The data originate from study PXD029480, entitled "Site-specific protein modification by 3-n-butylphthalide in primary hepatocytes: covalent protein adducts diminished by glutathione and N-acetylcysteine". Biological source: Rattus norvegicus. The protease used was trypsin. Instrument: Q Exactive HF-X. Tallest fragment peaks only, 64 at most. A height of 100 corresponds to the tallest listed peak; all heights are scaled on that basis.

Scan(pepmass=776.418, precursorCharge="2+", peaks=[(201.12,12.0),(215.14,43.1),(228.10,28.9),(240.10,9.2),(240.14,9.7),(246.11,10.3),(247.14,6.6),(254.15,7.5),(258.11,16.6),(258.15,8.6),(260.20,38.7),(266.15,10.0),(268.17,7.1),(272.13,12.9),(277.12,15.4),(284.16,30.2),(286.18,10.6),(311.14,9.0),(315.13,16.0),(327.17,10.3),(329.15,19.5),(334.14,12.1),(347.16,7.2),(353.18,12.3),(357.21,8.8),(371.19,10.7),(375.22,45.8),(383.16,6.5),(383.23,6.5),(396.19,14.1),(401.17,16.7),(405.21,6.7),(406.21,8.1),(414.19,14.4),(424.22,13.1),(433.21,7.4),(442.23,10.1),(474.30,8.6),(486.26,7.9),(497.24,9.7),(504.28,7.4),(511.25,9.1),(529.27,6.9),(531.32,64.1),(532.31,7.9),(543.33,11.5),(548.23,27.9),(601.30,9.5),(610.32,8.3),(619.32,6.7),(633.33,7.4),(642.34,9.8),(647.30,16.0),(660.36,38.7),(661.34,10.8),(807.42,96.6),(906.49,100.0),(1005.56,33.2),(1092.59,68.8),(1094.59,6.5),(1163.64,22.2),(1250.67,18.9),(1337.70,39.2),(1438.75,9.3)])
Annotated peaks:
906.49	y8+
807.42	y7+
1092.59	y10+
531.32	y5+
375.22	y3+
215.14	b2+
1337.70	y13+
260.20	y2+
660.36	y6+
1005.56	y9+
284.16	b3-H2O+
228.10	int(SSA-H2O)
1163.64	y11+
1250.67	y12+
401.17	int(EGVD)
277.12	int(FE)
334.14	int(FEG)
371.19	b4-H2O+
286.18	int(SVV)
246.11	int(SSA)
442.23	b5-H2O+
642.34	y6-H2O+
1438.75	y14+
357.21	y3-H2O+
474.30	y4+
433.21	int(VFEG)
347.16	int(TSSA)
529.27	b6-H2O+
Call: LTSSASVVFEGVDIK [0.99]
PTMs: none | Calculated mass: 1550.8192 Da | Intensity explained: 68% | Bonds covered: 13 of 14 | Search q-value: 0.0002 | Protein: Sterol-4-alpha-carboxylate 3-dehydrogenase, decarboxylating (Nsdhl, Q5PPL3) | Species: Rattus norvegicus | Cleavage: one end was not made by the enzyme | Residues whose order the peaks leave open: I14-K15